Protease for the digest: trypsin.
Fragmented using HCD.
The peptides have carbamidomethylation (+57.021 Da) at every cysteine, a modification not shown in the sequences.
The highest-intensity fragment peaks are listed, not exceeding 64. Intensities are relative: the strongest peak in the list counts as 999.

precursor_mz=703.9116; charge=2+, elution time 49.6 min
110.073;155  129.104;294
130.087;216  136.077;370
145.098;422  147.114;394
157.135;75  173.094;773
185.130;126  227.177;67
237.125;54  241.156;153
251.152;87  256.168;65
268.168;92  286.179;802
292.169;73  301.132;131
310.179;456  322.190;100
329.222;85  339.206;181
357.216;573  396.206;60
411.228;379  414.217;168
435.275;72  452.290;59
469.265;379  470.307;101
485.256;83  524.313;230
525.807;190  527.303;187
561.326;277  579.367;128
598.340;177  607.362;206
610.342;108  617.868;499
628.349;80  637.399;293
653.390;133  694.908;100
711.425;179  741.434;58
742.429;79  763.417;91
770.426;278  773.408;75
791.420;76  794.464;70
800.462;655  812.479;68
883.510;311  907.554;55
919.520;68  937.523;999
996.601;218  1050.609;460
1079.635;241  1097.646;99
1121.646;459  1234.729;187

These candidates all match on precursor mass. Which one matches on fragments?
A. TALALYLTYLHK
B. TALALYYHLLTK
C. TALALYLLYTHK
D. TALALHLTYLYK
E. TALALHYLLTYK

E, TALALHYLLTYK.

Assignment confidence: firm
Fragment ions: immonium H = 110.073, y1-H2O = 129.104, y1-NH3 = 130.087, immonium Y = 136.077, a2 = 145.098, y1 = 147.114, internal AL-CO = 157.135, b2 = 173.094, internal AL = 185.130, internal LL = 227.177, internal LH = 251.152, internal ALA = 256.168, b3-H2O = 268.168, b3 = 286.179, y2-H2O = 292.169, internal HY = 301.132, y2 = 310.179, internal ALH = 322.190, a4 = 329.222, b4-H2O = 339.206, b4 = 357.216, y3 = 411.228, internal LHY = 414.217, internal LALH = 435.275, b5-H2O = 452.290, y7²⁺ = 469.265, b5 = 470.307, internal ALHY = 485.256, y4 = 524.313, y8²⁺ = 525.807, internal LHYL = 527.303, y9²⁺ = 561.326, a6 = 579.367, b6 = 607.362, y10²⁺ = 617.868, y5 = 637.399, y11²⁺ = 653.390, parent-H2O²⁺ = 694.908, a7 = 742.429, b7 = 770.426, y6 = 800.462, b8 = 883.510, y7-H2O = 919.520, y7 = 937.523, b9 = 996.601, y8 = 1050.609, b10-H2O = 1079.635, b10 = 1097.646, y9 = 1121.646, y10 = 1234.729